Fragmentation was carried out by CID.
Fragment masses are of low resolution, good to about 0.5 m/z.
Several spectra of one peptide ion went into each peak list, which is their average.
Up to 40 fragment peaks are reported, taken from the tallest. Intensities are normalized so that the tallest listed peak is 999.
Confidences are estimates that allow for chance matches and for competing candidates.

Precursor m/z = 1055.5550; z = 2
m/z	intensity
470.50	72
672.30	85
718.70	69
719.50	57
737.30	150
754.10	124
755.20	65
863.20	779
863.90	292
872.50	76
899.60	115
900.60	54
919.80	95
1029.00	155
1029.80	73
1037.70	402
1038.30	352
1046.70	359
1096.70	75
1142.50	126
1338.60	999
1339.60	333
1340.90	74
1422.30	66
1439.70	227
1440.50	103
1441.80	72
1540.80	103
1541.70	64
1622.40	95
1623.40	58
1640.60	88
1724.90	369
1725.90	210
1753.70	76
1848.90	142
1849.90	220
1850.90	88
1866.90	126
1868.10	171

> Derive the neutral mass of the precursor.
Multiplying (m/z − 1.00728) by 2 gives a neutral mass of 2109.095 Da.

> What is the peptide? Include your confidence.
  QGSLPSTTPVNEGGISDIIPK (99%)

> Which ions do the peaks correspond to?
470.50 y4, 672.30 y6, 754.10 b8-H2O, 863.20 y17++, 899.60 y9, 900.60 y9 isotope, 919.80 y18++, 1046.70 precursor-H2O++, 1142.50 y11, 1338.60 y13, 1339.60 y13 isotope, 1439.70 y14, 1440.50 y14 isotope, 1540.80 y15, 1541.70 y15 isotope, 1640.60 b17, 1724.90 y17, 1725.90 y17 isotope, 1753.70 b18, 1848.90 b19-H2O, 1849.90 b19-NH3, 1850.90 b19-NH3 isotope, 1866.90 b19, 1868.10 b19 isotope

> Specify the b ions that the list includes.
b17, b18 and b19.

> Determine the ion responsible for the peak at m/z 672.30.
Ion y6 is the peak at m/z 672.30: the last 6 residues (SDIIPK), charge 1+.